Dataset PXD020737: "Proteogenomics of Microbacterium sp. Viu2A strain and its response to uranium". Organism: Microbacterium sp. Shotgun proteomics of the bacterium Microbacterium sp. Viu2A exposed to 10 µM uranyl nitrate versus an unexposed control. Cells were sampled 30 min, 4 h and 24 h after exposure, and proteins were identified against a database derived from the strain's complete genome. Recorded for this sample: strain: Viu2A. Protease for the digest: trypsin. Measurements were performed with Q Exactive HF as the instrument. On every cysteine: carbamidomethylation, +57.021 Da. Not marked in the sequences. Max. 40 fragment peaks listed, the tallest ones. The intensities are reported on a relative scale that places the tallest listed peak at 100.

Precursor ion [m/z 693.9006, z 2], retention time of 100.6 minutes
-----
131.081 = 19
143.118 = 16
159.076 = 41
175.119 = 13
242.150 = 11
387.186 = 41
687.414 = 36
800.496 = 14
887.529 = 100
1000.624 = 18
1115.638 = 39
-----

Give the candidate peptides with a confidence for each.
SALDISLAQTVLR (prob. 99%)

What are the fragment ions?
y1 at 175.119, y6 at 687.414, y7 at 800.496, y8 at 887.529, y10 at 1115.638, b2 at 159.076, b4 at 387.186, a2 at 131.081

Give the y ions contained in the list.
y1, y6, y7, y8 and y10.

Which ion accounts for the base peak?
The peak at m/z 887.529 is the ion y8, which here means the last 8 residues (SLAQTVLR), charge 1+.

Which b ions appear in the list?
b2 and b4.

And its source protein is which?
Chromosomal replication initiator protein DnaA (dnaA, A0ACD4B6B5, Microbacterium maritypicum), residues 346 to 358.